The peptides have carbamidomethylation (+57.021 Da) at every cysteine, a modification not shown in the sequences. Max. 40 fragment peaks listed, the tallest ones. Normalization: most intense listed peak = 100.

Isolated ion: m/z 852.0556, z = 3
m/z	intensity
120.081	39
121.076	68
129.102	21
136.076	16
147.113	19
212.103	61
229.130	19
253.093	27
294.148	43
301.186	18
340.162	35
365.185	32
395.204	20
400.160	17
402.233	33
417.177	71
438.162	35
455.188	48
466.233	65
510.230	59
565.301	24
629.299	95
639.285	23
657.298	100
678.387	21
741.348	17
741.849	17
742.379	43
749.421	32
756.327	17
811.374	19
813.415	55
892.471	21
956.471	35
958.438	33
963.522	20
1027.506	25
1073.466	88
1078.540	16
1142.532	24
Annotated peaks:
* 147.113 = y1+ +K
* 294.148 = y2+ +M[+15.9949]
* 365.185 = y3+ +A
* 466.233 = y4+ +T
* 629.299 = y5+ +Y
* 742.379 = y6+ +L
* 813.415 = y7+ +A
* 956.471 = y8+ +E[+14.0157]
* 1027.506 = y9+ +A
* 1142.532 = y10+ +D
* 741.348 = y13++ +PNQ
* 395.204 = b4+
* 510.230 = b5+ +D
* 657.298 = b6+ +F
* 811.374 = b8+ +PG
* 958.438 = b9+ +F
* 1073.466 = b10+ +D
* 129.102 = y1-H2O+
* 301.186 = y3-CH4SO+
* 402.233 = y4-CH4SO+
* 565.301 = y5-CH4SO+
* 749.421 = y7-CH4SO+
* 892.471 = y8-CH4SO+
* 1078.540 = y10-CH4SO+
* 639.285 = b6-H2O+
* 212.103 = int. PN
* 253.093 = int. HD
* 340.162 = int. PNQ
* 400.160 = int. HDF
* 417.177 = int. DFPG
* 455.188 = int. DPNQ
* 120.081 = F immonium
* 136.076 = Y immonium
* 741.849 = y13++ isotope
Peptide candidates:
1. GSIHDFPGFDPNQDAE[+14.0157]ALYTAM[+15.9949]K, 90%
Theoretical neutral mass: 2553.1482 Da | Precursor mass error: -1.3 ppm | Source protein: Annexin A6 (ANXA6, P08133) | Position in protein: 12-34 | Organism: Homo sapiens

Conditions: The study's record names Homo sapiens and Mus musculus. The study develops and quality-controls protocols for separating extracellular vesicles from human and mouse brain tissue and from human cerebrospinal fluid, characterising them biophysically and by proteomics. This deposited run covers the proteome of extracellular vesicles isolated from human cerebrospinal fluid. The sample: material: cerebrospinal fluid extracellular vesicles; extract: phosphatidylserine affinity capture (MagCapture), in-gel digestion. Proteins were cut into peptides with trypsin. Mass spectrometer Q Exactive HF, fragmentation HCD.